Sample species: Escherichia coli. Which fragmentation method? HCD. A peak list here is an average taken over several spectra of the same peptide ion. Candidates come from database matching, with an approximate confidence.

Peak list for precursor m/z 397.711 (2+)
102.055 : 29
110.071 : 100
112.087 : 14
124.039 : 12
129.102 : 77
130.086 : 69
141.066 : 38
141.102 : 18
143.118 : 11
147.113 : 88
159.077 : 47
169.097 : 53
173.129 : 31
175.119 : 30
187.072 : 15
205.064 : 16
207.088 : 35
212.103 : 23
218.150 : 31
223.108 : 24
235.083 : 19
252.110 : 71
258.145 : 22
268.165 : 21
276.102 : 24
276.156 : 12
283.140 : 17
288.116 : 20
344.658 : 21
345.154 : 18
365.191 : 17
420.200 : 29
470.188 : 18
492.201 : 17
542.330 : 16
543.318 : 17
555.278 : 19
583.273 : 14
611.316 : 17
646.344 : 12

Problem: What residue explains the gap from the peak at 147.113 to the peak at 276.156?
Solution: The difference is 129.043, which corresponds to glutamate (E), residue mass 129.043.

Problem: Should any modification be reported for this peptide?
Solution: Modifications to report: none.

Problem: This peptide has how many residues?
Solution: The peptide has 7 residues.

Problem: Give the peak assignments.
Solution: y1 147.113, y2 276.156, y5 543.318, b2 252.110, b4 420.200, y1-H2O 129.102, y1-NH3 130.086, y2-H2O 258.145, b2-NH3 235.083, internal PAV 268.165, internal NPA 283.140, imm. E 102.055, imm. H 110.071

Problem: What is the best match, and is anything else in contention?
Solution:
1) HNPAVEK | 0.99

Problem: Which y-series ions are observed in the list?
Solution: y1, y2 and y5.